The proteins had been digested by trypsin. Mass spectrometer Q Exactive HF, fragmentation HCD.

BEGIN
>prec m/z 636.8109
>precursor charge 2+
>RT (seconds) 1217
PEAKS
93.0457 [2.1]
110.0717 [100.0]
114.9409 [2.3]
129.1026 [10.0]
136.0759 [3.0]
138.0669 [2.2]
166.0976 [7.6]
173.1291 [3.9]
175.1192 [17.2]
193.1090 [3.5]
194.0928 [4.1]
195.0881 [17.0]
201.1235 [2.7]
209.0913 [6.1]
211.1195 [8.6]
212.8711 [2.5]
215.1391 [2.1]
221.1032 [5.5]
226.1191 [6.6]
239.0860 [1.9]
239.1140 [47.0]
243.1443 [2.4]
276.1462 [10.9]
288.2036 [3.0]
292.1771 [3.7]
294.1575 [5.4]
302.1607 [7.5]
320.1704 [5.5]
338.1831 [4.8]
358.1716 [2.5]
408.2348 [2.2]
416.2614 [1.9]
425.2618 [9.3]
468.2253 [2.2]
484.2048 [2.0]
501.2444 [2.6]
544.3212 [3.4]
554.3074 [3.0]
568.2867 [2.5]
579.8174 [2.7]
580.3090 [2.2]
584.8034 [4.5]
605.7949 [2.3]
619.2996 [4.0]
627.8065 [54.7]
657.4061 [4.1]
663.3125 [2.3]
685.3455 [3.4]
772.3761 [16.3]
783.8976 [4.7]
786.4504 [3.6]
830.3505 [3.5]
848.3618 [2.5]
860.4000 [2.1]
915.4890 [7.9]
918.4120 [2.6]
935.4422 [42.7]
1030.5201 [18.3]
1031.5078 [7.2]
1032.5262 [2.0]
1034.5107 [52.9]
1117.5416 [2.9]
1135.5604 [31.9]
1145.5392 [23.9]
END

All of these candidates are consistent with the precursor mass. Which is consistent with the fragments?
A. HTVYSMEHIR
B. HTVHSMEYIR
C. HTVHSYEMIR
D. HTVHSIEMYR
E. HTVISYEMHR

A, which is HTVYSMEHIR. Matched b and y ions stand at 15 for A, 10 for B, 9 for C, 8 for D and 8 for E.

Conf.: very strong, 99%
Ions assigned:
  110.07 H immonium
  627.81 precursor-H2O++
  1034.51 y8
  239.11 b2
  935.44 y7
  1135.56 y9
  175.12 y1
  772.38 y6
  425.26 y3
  211.12 a2
  320.17 b3-H2O
  221.10 b2-H2O
  338.18 b3
  173.13 int TV-CO
  830.35 b7-H2O
  685.35 y5
  554.31 y4
  288.20 y2
  136.08 Y immonium
  1117.54 y9-H2O
  201.12 int TV
  501.24 b4
  918.41 y7-NH3
  568.29 y9++
  848.36 b7
  408.23 y3-NH3
  468.23 y7++
  484.20 b8-H2O++